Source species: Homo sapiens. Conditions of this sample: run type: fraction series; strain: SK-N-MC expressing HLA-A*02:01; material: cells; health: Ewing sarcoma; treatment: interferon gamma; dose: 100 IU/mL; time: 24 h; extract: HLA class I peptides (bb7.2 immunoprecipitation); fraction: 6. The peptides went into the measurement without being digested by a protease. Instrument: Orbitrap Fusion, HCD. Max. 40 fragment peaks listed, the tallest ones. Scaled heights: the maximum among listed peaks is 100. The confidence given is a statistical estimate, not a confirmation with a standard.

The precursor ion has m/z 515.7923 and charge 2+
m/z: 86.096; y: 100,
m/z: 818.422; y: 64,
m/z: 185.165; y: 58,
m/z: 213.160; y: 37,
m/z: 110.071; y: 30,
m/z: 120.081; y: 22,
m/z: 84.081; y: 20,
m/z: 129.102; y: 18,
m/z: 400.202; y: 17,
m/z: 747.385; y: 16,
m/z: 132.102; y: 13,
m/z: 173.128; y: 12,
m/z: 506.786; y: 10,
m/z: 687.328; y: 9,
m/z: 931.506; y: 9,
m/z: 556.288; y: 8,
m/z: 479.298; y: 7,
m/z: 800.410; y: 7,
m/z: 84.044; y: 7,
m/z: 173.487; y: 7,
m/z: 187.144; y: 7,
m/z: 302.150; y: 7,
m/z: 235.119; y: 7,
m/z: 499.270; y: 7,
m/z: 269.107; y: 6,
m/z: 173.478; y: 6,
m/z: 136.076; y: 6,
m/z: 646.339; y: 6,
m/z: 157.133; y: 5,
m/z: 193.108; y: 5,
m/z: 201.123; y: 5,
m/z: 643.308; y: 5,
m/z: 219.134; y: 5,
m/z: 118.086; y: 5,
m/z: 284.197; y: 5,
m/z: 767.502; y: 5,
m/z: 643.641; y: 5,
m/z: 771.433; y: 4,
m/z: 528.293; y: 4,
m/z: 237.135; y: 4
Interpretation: VLATFVHML
Probability correct: 0.99
Modified residues: none; Matched intensity: 71%; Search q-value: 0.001; Source protein: Sedoheptulokinase (SHPK, Q9UHJ6); Precursor neutral mass: 1029.570 Da
Fragment ions: {"y1": 132.102, "y3": 400.202, "y4": 499.270, "y5": 646.339, "y6": 747.385, "y7": 818.422, "y8": 931.506, "b2": 213.160, "b3": 284.197, "y7-H2O": 800.410, "a2": 185.165, "precursor-H2O^2": 506.786, "internal-VH": 237.135, "internal-HM": 269.107, "imm L/I": 86.096, "imm H": 110.071, "imm F": 120.081}